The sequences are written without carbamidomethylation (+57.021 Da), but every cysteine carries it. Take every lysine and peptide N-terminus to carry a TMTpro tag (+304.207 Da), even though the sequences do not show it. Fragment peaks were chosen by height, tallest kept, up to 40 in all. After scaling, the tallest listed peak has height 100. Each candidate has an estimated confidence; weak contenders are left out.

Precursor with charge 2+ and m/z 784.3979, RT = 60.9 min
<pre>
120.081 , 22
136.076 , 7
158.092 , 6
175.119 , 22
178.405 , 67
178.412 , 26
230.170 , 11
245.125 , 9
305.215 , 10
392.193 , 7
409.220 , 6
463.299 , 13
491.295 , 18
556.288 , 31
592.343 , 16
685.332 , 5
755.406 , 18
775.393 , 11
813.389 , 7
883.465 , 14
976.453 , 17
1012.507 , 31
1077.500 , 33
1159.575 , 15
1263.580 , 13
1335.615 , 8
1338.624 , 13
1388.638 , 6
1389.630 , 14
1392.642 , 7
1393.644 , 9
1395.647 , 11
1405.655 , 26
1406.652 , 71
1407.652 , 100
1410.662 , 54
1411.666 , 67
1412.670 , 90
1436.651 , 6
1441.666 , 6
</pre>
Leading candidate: WTYQEFFSR, probability 99%
Modifications: only the fixed ones
Chemical formula: C69[13C]7H103N15[15N]2O19
Calculated mass: 1566.7792 Da
Error: +1.3 ppm
Share of listed intensity explained: 35%
Backbone bonds with an ion: 7 of 8
From protein: Unconventional myosin-Va (MYO5A, Q9Y4I1)
Protein positions: 701-709
Species: Homo sapiens
Order not shown by the fragments: F7-S8
Peak labels: 120.081 -> imm(F), 136.076 -> imm(Y), 158.092 -> y(1)-NH3, 175.119 -> y(1), 245.125 -> y(2)-NH3, 305.215 -> cleaved tag, 392.193 -> y(3)-NH3, 409.220 -> y(3), 463.299 -> a(1), 491.295 -> b(1), 556.288 -> y(4), 592.343 -> b(2), 685.332 -> y(5), 755.406 -> b(3), 775.393 -> parent-H2O++, 813.389 -> y(6), 883.465 -> b(4), 976.453 -> y(7), 1012.507 -> b(5), 1077.500 -> y(8), 1159.575 -> b(6)

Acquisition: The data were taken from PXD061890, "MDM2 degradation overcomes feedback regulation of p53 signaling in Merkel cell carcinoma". The sample material stems from Homo sapiens. Digestion protease: trypsin. Instrument and fragmentation method: Orbitrap Fusion Lumos, HCD.